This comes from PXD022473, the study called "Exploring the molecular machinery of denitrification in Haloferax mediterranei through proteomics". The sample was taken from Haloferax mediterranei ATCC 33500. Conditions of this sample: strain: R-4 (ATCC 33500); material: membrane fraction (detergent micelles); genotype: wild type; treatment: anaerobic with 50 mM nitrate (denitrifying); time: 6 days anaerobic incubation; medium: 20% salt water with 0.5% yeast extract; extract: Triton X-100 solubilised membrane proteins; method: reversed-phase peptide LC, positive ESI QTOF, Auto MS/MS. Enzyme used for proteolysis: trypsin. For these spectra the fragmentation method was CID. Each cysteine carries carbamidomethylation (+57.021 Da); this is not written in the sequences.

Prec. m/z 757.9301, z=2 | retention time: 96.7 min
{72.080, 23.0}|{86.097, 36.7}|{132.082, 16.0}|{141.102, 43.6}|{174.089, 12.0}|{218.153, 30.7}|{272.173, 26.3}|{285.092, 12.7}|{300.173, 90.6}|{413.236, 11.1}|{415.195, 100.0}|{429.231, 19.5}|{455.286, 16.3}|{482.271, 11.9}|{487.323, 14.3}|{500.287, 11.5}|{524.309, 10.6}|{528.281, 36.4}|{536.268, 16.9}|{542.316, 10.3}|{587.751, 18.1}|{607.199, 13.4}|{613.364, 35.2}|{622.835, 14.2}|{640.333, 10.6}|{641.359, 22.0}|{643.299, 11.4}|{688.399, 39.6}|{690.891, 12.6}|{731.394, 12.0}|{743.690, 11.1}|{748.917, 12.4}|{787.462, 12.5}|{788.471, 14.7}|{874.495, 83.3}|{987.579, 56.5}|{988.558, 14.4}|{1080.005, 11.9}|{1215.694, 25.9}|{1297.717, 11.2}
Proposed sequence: LWDLLSVNSGVLAK
ID confidence: confident, 99%
Modifications: none | Molecular formula: C70H115N17O20 | Theoretical neutral mass: 1513.8504 Da | Mass error: -3.2 ppm | Explained intensity: 67% | Cleavages seen: 8 of 13 | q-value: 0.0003 | Residues whose order the peaks leave open: L1-W2, N8-S9, G10-L12, A13-K14
Assigned peaks: 72.080 V immonium, 86.097 L/I immonium, 218.153 y2, 272.173 a2, 300.173 b2, 415.195 b3, 429.231 int. DLLS, 487.323 y5, 500.287 a4, 528.281 b4, 542.316 y11-17(2+), 641.359 b5, 688.399 y7, 748.917 precursor-18(2+), 787.462 y8, 874.495 y9, 987.579 y10, 1215.694 y12, 1297.717 b12